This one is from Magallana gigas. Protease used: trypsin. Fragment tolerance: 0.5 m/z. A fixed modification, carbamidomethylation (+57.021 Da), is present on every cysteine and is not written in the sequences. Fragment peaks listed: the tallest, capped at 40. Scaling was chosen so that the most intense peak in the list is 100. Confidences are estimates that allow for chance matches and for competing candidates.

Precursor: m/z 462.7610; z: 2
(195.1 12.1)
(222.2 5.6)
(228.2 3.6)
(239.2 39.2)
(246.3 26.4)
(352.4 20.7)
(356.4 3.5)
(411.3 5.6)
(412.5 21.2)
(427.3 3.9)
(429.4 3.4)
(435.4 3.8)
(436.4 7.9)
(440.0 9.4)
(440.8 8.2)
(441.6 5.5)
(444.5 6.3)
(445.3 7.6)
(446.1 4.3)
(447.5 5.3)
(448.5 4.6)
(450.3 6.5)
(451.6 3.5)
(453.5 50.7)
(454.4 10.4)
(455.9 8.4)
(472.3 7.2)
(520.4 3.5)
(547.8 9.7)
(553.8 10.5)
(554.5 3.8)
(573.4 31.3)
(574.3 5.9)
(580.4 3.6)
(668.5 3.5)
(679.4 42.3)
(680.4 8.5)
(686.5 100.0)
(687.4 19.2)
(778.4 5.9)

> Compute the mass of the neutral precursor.
Multiplying (m/z − 1.00728) by 2 gives a neutral mass of 923.507 Da.

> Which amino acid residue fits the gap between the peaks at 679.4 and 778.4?
Observed difference: 99.0. Matching residue: valine (V). Residue mass: 99.1.

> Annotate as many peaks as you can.
222.2 is b2-17, 239.2 is b2, 246.3 is y2, 352.4 is b3, 412.5 is y7^2+, 435.4 is b4-18, 472.3 is y4, 573.4 is y5, 574.3 is y5 13C, 668.5 is y6-18, 679.4 is b6, 680.4 is b6 13C, 686.5 is y6, 687.4 is y6 13C, 778.4 is b7

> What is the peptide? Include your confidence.
THITPEVK
Certainty: 99%
Lower-ranked matches: nothing close

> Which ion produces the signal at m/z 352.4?
The annotation at m/z 352.4 is b3, which stands for the first 3 residues (THI), charge 1+.

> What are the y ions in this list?
y2, y4, y5, y6 and y7.